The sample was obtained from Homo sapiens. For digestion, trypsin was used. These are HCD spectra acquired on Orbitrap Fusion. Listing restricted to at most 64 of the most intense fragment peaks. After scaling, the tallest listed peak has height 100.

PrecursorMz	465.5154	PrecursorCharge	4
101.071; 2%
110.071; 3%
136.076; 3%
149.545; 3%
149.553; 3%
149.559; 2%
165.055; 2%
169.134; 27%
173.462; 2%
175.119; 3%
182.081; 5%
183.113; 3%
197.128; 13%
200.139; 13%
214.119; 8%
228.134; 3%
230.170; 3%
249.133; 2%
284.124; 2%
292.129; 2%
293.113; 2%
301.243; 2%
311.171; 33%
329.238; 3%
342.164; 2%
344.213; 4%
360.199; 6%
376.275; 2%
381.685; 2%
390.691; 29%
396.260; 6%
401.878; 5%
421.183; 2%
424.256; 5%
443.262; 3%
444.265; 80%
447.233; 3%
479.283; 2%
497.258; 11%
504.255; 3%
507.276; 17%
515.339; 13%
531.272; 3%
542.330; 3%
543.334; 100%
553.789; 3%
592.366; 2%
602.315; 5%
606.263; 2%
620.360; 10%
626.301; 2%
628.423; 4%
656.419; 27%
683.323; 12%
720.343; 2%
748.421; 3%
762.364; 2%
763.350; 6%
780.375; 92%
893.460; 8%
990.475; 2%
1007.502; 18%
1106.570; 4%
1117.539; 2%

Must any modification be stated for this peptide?
Yes, list a TMT 6/10/11-plex tag on the N-terminus.

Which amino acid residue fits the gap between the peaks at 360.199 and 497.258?
A difference of 137.059 is observed; it matches histidine (H), residue mass 137.059.

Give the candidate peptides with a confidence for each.
[TMT6plex]-VDVIPVNLPGEHGQR (very high, 99%)

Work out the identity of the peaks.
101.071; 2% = imm. Q
110.071; 3% = imm. H
136.076; 3% = none
149.545; 3% = none
149.553; 3% = none
149.559; 2% = none
165.055; 2% = none
169.134; 27% = internal PV-CO
173.462; 2% = none
175.119; 3% = y(1)+
182.081; 5% = none
183.113; 3% = none
197.128; 13% = internal PV
200.139; 13% = internal NL-CO
214.119; 8% = internal VN
228.134; 3% = internal NL
230.170; 3% = intact tag
249.133; 2% = y(4)++
284.124; 2% = internal PGE
292.129; 2% = none
293.113; 2% = none
301.243; 2% = a(1)+
311.171; 33% = internal PVN
329.238; 3% = b(1)+
342.164; 2% = y(6)++
344.213; 4% = none
360.199; 6% = y(3)+
376.275; 2% = none
381.685; 2% = y(7)-H2O++
390.691; 29% = y(7)++
396.260; 6% = none
401.878; 5% = y(11)+++
421.183; 2% = internal PGEH
424.256; 5% = internal IPVN
443.262; 3% = none
444.265; 80% = b(2)+
447.233; 3% = y(8)++
479.283; 2% = none
497.258; 11% = y(4)+
504.255; 3% = y(9)++
507.276; 17% = none
515.339; 13% = a(3)+
531.272; 3% = none
542.330; 3% = none
543.334; 100% = b(3)+
553.789; 3% = y(10)++
592.366; 2% = none
602.315; 5% = y(11)++
606.263; 2% = internal PGEHGQ
620.360; 10% = none
626.301; 2% = y(5)+
628.423; 4% = a(4)+
656.419; 27% = b(4)+
683.323; 12% = y(6)+
720.343; 2% = none
748.421; 3% = none
762.364; 2% = y(7)-H2O+
763.350; 6% = y(7)-NH3+
780.375; 92% = y(7)+
893.460; 8% = y(8)+
990.475; 2% = y(9)-NH3+
1007.502; 18% = y(9)+
1106.570; 4% = y(10)+
1117.539; 2% = none

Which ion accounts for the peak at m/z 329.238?
Ion: b(1)+. m/z: 329.238. Corresponds to the first residue (V), charge 1+.

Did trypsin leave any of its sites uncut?
No missed cleavages.

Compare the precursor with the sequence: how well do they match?
The computed m/z is 465.5139; the error is therefore +3.3 ppm.

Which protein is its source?
Fibronectin (FN1, P02751), residues 939 to 953.